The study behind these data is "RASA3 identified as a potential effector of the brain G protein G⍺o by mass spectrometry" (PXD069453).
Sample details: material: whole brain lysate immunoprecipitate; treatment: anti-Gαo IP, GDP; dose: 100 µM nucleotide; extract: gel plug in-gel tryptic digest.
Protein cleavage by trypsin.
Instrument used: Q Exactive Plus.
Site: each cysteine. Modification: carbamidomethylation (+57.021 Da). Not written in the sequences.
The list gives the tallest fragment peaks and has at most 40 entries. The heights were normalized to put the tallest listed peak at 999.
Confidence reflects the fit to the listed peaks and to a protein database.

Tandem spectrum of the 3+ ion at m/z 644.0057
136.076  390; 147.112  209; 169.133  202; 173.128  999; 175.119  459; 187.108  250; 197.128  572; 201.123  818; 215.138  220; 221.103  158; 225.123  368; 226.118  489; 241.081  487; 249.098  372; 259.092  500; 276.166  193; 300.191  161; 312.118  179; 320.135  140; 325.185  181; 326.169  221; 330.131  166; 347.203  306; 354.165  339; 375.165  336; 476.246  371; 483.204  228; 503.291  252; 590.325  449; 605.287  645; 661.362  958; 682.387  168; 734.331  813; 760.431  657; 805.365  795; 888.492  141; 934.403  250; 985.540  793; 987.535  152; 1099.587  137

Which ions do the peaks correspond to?
y1 +R at 175.119 | y5 at 503.291 | y6 +S at 590.325 | y7 +A at 661.362 | y8 +V at 760.431 | y9 +Q at 888.492 | y10 +P at 985.540 | y11 +N at 1099.587 | b2 +TV at 201.123 | b3 +V at 300.191 | a2 at 173.128 | internal VS at 187.108 | internal TL-H2O at 197.128 | internal TL at 215.138 | internal PQ at 226.118 | internal PQV at 325.185 | internal PYN at 375.165 | imm. Y at 136.076

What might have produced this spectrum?
#1 TVVSPSPYNPQVASGTLGR	very high

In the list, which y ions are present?
y1, y5, y6, y7, y8, y9, y10 and y11.

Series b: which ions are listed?
b2 and b3.